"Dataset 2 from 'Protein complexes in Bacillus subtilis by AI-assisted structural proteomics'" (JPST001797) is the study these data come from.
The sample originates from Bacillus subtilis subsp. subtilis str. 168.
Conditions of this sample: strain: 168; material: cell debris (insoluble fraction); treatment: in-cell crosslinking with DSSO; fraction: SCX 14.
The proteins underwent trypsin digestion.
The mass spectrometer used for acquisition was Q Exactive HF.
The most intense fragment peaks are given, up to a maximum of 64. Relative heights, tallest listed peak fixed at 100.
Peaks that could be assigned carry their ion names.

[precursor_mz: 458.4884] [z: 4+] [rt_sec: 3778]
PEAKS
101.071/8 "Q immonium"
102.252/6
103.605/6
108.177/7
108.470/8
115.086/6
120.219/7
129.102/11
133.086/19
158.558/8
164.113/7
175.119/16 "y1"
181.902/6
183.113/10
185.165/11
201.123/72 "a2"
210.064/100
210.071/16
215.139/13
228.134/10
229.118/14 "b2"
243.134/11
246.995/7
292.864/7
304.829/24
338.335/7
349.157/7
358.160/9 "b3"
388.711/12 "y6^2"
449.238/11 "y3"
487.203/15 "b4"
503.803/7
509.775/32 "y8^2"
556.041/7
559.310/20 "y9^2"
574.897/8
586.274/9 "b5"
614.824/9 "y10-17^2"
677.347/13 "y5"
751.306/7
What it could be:
1) DIEEVQVLEVIDHHR, 99%
PTMs: none
Share of listed intensity explained: 41%
Protein: Manganese-dependent inorganic pyrophosphatase (ppaC, P37487)
Residues: 85-99
Measured neutral mass: 1829.924 Da